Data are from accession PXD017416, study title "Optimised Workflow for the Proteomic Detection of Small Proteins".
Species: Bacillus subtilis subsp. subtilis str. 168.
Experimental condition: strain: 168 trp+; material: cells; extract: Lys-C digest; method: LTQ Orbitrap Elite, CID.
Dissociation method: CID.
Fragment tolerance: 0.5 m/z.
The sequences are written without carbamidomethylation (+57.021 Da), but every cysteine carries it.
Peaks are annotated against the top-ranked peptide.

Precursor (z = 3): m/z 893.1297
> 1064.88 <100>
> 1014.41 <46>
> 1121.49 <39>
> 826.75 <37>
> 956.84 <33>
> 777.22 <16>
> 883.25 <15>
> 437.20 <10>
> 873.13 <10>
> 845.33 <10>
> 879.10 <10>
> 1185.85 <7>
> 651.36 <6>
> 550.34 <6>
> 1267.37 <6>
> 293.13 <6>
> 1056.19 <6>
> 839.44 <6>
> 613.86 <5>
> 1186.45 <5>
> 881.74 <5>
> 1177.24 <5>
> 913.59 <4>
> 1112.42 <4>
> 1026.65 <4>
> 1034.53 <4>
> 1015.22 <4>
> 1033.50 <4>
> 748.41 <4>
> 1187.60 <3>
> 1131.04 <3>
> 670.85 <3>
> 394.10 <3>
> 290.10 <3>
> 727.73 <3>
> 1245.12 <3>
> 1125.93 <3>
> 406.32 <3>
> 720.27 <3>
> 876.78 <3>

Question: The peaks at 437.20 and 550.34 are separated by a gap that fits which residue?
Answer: Measured gap 113.14 versus residue mass 113.08: a match to leucine or isoleucine (L/I).

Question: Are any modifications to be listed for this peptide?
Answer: Yes. Modification entry: carbamylation on the N-terminus.

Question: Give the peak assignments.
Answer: y12++ = 613.86, y14++ +VL = 720.27, y15++ +N = 777.22, y17++ +IV = 883.25, y18++ +F = 956.84, y19++ +D = 1014.41, y20++ +T = 1064.88, y21++ +L = 1121.49, y22++ +E = 1185.85, y23++ +Y = 1267.37, y23+++ = 845.33, b3+ +[+43.0058]-TYE = 437.20, b4+ +L = 550.34, b5+ +T = 651.36, b7+ +DF = 913.59, b8+ +I = 1026.65, b6-H2O+ = 748.41, y16++ or y8+ = 826.75

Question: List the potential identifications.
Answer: [+43.0058]-TYELTDFIVNVLGVEDVGATLHTK
Confidence in the match: probable, 90%

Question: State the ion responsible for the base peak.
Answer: Identity of m/z 1064.88: y20++ - the last 20 residues (TDFIVNVLGVEDVGATLHTK), charge 2+.

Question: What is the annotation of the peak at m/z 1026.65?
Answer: The m/z 1026.65 peak is b8+, meaning the first 8 residues (TYELTDFI), charge 1+.

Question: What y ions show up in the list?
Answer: y12, y14, y15, y17, y18, y19, y20, y21, y22 and y23.

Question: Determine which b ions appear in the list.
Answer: b3, b4, b5, b7 and b8.